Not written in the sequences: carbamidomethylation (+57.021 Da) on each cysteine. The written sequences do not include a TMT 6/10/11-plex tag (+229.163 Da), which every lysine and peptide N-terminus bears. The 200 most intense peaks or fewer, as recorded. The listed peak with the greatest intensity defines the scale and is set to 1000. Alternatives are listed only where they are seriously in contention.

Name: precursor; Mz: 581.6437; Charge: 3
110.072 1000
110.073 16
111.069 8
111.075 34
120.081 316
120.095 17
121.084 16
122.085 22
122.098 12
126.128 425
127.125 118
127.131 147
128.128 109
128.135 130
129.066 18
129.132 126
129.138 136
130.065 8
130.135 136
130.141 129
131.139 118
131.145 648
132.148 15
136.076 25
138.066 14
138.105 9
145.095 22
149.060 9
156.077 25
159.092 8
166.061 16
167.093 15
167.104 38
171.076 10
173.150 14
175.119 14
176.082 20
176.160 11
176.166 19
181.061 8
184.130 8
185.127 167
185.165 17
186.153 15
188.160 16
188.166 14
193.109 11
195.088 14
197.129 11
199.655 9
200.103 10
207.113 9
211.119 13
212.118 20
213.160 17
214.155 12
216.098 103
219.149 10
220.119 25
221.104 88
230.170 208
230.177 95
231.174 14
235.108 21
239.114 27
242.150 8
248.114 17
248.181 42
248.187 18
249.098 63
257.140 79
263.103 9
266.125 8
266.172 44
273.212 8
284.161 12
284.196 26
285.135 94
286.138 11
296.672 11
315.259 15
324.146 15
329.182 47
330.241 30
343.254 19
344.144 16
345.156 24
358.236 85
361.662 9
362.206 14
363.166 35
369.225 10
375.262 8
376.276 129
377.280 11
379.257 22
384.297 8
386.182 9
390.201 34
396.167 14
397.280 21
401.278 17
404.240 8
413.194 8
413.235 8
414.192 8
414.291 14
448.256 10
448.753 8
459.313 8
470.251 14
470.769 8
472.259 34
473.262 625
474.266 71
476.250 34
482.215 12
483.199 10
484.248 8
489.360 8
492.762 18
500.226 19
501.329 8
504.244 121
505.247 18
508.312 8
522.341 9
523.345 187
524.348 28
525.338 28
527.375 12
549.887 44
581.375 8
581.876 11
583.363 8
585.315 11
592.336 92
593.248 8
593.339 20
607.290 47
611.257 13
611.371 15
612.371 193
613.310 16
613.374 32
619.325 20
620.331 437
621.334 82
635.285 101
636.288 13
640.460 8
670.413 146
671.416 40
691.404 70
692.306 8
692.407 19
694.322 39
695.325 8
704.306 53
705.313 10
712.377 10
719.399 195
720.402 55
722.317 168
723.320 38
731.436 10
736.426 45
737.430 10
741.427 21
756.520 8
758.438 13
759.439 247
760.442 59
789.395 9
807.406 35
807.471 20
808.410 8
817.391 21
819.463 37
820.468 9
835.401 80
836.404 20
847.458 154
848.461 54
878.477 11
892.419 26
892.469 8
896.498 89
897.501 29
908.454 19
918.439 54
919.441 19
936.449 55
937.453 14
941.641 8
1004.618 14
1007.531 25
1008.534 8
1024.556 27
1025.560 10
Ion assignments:
376.28	y1 +K
523.35	y2 +F
670.41	y3 +F
807.47	y4 +H
404.24	y4 2+
390.20	b1 +C
504.24	b2 +N
635.29	b3 +M
722.32	b4 +S
835.40	b5 +L
936.45	b6 +T
704.31	b4-H2O
817.39	b5-H2O
918.44	b6-H2O
362.21	a1
476.25	a2
607.29	a3
694.32	a4
807.41	a5
908.45	a6
211.12	internal TH-CO
221.10	internal TH-H2O
239.11	internal TH
257.14	internal HF-CO
285.14	internal HF
386.18	internal THF
110.07	imm H
120.08	imm F
230.17	tag ion
126.13	reporter ion
127.13	reporter ion
127.13	reporter ion
128.13	reporter ion
128.14	reporter ion
129.13	reporter ion
129.14	reporter ion
130.14	reporter ion
130.14	reporter ion
131.14	reporter ion
131.15	reporter ion
111.08	imm H M+1
121.08	imm F M+1
132.15	reporter ion M+1
231.17	tag ion M+1
286.14	internal HF M+1
377.28	y1 M+1
505.25	b2 M+1
524.35	y2 M+1
636.29	b3 M+1
671.42	y3 M+1
695.33	a4 M+1
705.31	b4-H2O M+1
723.32	b4 M+1
808.41	a5 M+1
836.40	b5 M+1
919.44	b6-H2O M+1
937.45	b6 M+1
Sequence: CNMSLTHFFK
Reliability: confident, 99%
Next best: none close
Modifications: only the fixed ones; Elemental formula: C73[13C]8H125N17[15N]2O19S2; Theoretical neutral mass: 1741.9050 Da; Explained intensity: 54%; Species: Homo sapiens; Stretches of unproven order: none

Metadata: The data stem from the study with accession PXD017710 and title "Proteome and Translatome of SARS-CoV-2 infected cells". Sampled organism(s): Homo sapiens. Recorded for this sample: run type: fraction series; material: cells; fraction: 8. Digest: trypsin. Fragmentation by HCD; spectra measured on Q Exactive HF.